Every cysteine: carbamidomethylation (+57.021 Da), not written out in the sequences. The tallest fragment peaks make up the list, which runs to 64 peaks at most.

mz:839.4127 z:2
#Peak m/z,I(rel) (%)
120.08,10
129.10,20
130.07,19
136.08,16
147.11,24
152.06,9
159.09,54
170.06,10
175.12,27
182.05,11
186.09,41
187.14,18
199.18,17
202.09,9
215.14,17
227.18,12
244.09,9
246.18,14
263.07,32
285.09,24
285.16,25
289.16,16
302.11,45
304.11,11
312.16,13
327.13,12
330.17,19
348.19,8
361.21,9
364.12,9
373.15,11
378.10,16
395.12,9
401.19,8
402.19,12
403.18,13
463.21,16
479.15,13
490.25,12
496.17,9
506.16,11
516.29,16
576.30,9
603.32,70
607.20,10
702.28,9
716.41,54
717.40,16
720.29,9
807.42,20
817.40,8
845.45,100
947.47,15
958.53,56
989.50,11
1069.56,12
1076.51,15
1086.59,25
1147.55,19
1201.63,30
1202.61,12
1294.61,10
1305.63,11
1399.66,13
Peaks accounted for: 175.12 (y1 +R), 289.16 (y2 +N), 516.29 (y4 +NL), 603.32 (y5 +S), 716.41 (y6 +I), 845.45 (y7 +E), 958.53 (y8 +I), 1086.59 (y9 +Q), 1201.63 (y10 +D), 215.14 (b2 +IT), 330.17 (b3 +D), 720.29 (b6 +M(ox)DQ), 1069.56 (y9-NH3), 312.16 (b3-H2O), 702.28 (b6-H2O), 187.14 (a2), 364.12 (internal-TDM(ox)), 378.10 (internal-DM(ox)D), 479.15 (internal-TDM(ox)D), 506.16 (internal-DM(ox)DQ)
Proposed sequence: ITDM(ox)DQIEISNLNR, probability 0.99
Modifications: oxidation on M4 | Precursor mass error: +4.1 ppm | Share of listed intensity explained: 44% | Backbone bonds with an ion: 11 of 13 | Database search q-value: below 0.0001 | From protein: E1 ubiquitin-activating enzyme (uba-1, Q27481) | Protein's organism: Caenorhabditis elegans | Measured neutral mass: 1676.811 Da | Residues the ladder does not order: I1-T2, N11-L12

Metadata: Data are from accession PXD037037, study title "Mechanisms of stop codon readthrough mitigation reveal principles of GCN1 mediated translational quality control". The study's record names Caenorhabditis elegans and Homo sapiens. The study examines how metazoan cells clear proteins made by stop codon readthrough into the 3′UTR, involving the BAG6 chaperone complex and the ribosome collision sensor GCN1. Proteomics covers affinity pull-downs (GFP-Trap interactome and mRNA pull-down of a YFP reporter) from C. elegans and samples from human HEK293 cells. Proteolytic enzyme: trypsin. Spectra from Q Exactive HF, fragmentation method HCD.